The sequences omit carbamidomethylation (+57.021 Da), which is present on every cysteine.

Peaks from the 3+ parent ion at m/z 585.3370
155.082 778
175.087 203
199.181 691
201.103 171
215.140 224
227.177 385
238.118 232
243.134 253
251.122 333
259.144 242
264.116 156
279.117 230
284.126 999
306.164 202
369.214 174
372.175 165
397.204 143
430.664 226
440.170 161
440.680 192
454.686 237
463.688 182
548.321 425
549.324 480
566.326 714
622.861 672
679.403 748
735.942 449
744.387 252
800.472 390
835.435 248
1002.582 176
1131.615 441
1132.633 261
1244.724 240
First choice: GPEIIIEEVKEEIKK
Confidence: highly likely
Mods: none; Elemental formula: C79H136N18O26; Calculated mass: 1752.9873 Da; Share of listed intensity explained: 63%; Bond coverage: 6 of 14; Stretches of unproven order: G1-P2, E8-K15
Peak assignments:
155.082 778 b2
175.087 203 n/a
199.181 691 internal-II-CO
201.103 171 n/a
215.140 224 internal-EI-CO
227.177 385 internal-II
238.118 232 n/a
243.134 253 internal-EI
251.122 333 n/a
259.144 242 n/a
264.116 156 n/a
279.117 230 n/a
284.126 999 b3
306.164 202 n/a
369.214 174 a4
372.175 165 internal-IEE
397.204 143 b4
430.664 226 n/a
440.170 161 n/a
440.680 192 n/a
454.686 237 n/a
463.688 182 n/a
548.321 425 n/a
549.324 480 n/a
566.326 714 y9++
622.861 672 y10++
679.403 748 y11++
735.942 449 y12++
744.387 252 n/a
800.472 390 y13++
835.435 248 n/a
1002.582 176 y8
1131.615 441 y9
1132.633 261 n/a
1244.724 240 y10

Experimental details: Sample conditions: organism: Plasmodium falciparum; strain: NF54; extract: streptavidin pull-down of biotinylated proteins; method: nanoLC-MS/MS Orbitrap Exploris 480 DDA positive mode. The peptides result from digestion with trypsin. Fragment ions were generated by HCD.